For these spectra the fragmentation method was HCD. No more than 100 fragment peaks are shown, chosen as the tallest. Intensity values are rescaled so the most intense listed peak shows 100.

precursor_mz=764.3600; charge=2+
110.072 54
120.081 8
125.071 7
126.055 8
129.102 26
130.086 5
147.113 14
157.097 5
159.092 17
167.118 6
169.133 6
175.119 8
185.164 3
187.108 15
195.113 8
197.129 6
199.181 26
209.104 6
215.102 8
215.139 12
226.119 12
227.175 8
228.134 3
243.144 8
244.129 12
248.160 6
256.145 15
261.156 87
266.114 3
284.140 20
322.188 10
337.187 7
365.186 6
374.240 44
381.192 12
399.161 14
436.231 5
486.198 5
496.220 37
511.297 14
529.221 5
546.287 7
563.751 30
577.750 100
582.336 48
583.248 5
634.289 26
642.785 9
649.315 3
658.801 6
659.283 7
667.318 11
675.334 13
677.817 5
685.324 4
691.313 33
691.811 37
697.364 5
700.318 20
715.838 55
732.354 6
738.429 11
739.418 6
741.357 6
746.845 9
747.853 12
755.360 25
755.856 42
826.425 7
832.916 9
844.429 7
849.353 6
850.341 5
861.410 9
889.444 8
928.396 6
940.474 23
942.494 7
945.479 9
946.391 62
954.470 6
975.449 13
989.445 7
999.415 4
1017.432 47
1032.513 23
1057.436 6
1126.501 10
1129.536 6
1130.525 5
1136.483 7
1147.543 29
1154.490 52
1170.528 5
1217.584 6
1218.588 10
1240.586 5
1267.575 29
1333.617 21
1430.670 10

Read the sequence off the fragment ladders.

The precursor at m/z 764.3600 with charge 2+ has a neutral mass of 1526.705 Da.

From the C-terminus, the y series, with water plus one proton (19.018) as its origin:
y1 147.113: +128.095 = K
y2 261.156: +114.043 = N
y3 374.240: +113.084 = L/I
y4 511.297: +137.057 = H
y5 582.336: +71.039 = A
y6 697.364: +115.028 = D
y7 844.429: +147.065 = F
y8 945.479: +101.050 = T
y9 1032.513: +87.034 = S
y10 1147.543: +115.030 = D
y11 1333.617: +186.074 = W
y12 1430.670: +97.053 = P
Gap from the last y ion to MH+: 97.04 = P

Take a proton (1.007) as the start and read the b series from the N-terminus:
b2 195.113: +194.106 = tentatively P + P
b3 381.192: +186.079 = W
b4 496.220: +115.028 = D
b5 583.248: +87.028 = S
b? 946.391: +363.143 = a gap, left open
b? 1017.432: +71.041 = A
b? 1154.490: +137.058 = H
b? 1267.575: +113.085 = L/I
Going from the last b ion to the whole peptide (MH+ minus water): 242.13 = a gap that could be E + L/I, or K + N

The sequence assigned to this spectrum is PPWDSTFDAHINK, and its computed mass is 1526.715 Da. Note that the steps do not separate L from I.

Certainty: very strong
Annotation: {"y1": 147.113, "y2": 261.156, "y3": 374.240, "y4": 511.297, "y5": 582.336, "y6": 697.364, "y7": 844.429, "y8": 945.479, "y9": 1032.513, "y10": 1147.543, "y11": 1333.617, "y11(2+)": 667.318, "y12": 1430.670, "y12(2+)": 715.838, "b2": 195.113, "b3": 381.192, "b4": 496.220, "b5": 583.248, "b8": 946.391, "b9": 1017.432, "b10": 1154.490, "b10(2+)": 577.750, "b11": 1267.575, "b11(2+)": 634.289, "b12(2+)": 691.313, "y1-18": 129.102, "y1-17": 130.086, "y2-18": 243.144, "y2-17": 244.129, "y7-18": 826.425, "y10-18": 1129.536, "y11-17(2+)": 658.801, "b9-18": 999.415, "b10-18": 1136.483, "a2": 167.118, "a10": 1126.501, "precursor-18(2+)": 755.360, "precursor-17(2+)": 755.856, "int. AH": 209.104, "int. IN": 228.134, "int. PW-28": 256.145, "int. PW": 284.140, "int. AHI": 322.188, "int. AHIN": 436.231, "int. PWDS": 486.198, "imm(H)": 110.072, "imm(F)": 120.081, "imm(W)": 159.092, "b12(2+)+i": 691.811}